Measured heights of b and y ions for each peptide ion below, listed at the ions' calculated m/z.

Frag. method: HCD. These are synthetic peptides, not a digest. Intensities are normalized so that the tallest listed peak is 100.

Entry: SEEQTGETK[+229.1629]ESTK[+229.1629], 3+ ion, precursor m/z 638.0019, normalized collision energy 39
217.082	43	b2
346.124	13	b3
376.276	13	y1
474.183	3	b4
477.323	15	y2
525.832	28	y5++
564.355	23	y3
575.231	3	b5
576.355	46	y6++
640.877	21	y7++
669.387	99	y8++
693.398	20	y4
719.911	100	y9++
783.941	23	y10++
848.462	21	y11++

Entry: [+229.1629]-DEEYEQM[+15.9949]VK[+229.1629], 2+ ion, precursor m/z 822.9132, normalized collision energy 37
345.197	65	b1
376.276	100	y1
474.240	52	b2
475.344	48	y2
603.282	89	b3
622.380	7	y3
750.438	7	y4
766.346	53	b4
879.481	5	y5
895.388	88	b5
1023.447	75	b6
1042.544	5	y6
1170.482	10	b7
1269.551	6	b8
1300.629	3	y8

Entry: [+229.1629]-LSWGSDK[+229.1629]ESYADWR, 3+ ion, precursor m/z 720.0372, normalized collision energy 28
175.119	4	y1
343.254	5	b1
361.198	100	y2
430.286	2	b2
616.366	1	b3
616.856	1	b7++
642.333	10	y8++
681.377	4	b8++
724.893	2	b9++
771.873	1	y11++
806.425	2	b10++
841.943	2	b11++
864.913	1	y12++
875.446	5	b6
899.457	90	b12++
908.429	3	y13++
992.496	2	b13++

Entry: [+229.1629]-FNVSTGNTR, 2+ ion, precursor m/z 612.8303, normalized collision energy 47
175.119	100	y1
276.167	6	y2
377.239	19	b1
390.210	2	y3
447.231	7	y4
491.282	44	b2
548.279	2	y5
590.350	13	b3
635.311	7	y6
677.382	10	b4
734.379	6	y7
778.430	2	b5
835.451	3	b6
848.422	5	y8
949.494	2	b7

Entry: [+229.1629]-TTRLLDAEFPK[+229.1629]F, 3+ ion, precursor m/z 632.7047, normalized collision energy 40
166.086	7	y1
294.687	18	b3++
310.702	8	y3++
331.218	6	b1
351.229	4	b4++
384.236	2	y4++
407.771	6	b5++
432.266	4	b2
465.285	100	b6++
500.803	8	b7++
523.344	22	y2
565.324	40	b8++
588.367	2	b3
620.397	81	y3
638.859	15	b9++
687.385	6	b10++
701.451	2	b4
767.465	18	y4
896.508	6	y5
929.562	16	b6
967.545	16	y6
1000.599	2	b7
1082.572	3	y7
1129.641	16	b8
1195.656	1	y8
1276.710	5	b9

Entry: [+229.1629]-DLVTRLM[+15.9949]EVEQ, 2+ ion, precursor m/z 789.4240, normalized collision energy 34
147.076	57	y1
276.119	17	y2
345.197	100	b1
375.187	5	y3
407.753	33	b5++
458.281	40	b2
464.295	8	b6++
537.813	4	b7++
557.350	55	b3
602.334	29	b8++
651.868	16	b9++
658.397	16	b4
716.389	48	b10++
814.498	5	b5
927.582	3	b6
1021.498	4	y8
1074.618	1	b7
1120.567	3	y9
1203.661	3	b8
1233.651	5	y10
1302.729	3	b9
1431.771	3	b10

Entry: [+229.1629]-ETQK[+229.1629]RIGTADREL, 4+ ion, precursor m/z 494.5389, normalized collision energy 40
132.102	12	y1
359.213	17	b1
367.898	15	b5+++
417.246	31	y3
458.282	4	b8+++
460.260	15	b2
473.292	33	b4++
481.961	11	b9+++
505.965	9	y11+++
520.303	100	b10+++
532.273	8	y4
539.648	14	y12+++
588.319	8	b3
603.310	19	y5
704.357	9	y6
761.379	36	y7
779.951	5	b10++
874.463	12	y8

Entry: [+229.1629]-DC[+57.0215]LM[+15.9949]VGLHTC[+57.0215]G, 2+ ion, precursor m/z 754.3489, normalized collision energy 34
236.070	20	y2
337.118	34	y3
345.197	100	b1
474.177	72	y4
505.228	67	b2
586.294	45	b8++
618.312	70	b3
636.818	23	b9++
644.282	14	y6
765.347	53	b4
864.416	22	b5
921.437	89	b6
1034.521	84	b7

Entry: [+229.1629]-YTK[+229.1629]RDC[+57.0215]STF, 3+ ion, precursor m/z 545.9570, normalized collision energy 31
166.086	100	y1
267.134	49	y2
393.234	15	b1
426.273	38	b3++
504.324	19	b4++
514.197	11	y4
561.837	91	b5++
571.795	36	y7++
622.319	34	y8++
685.369	9	b7++
735.892	34	b8++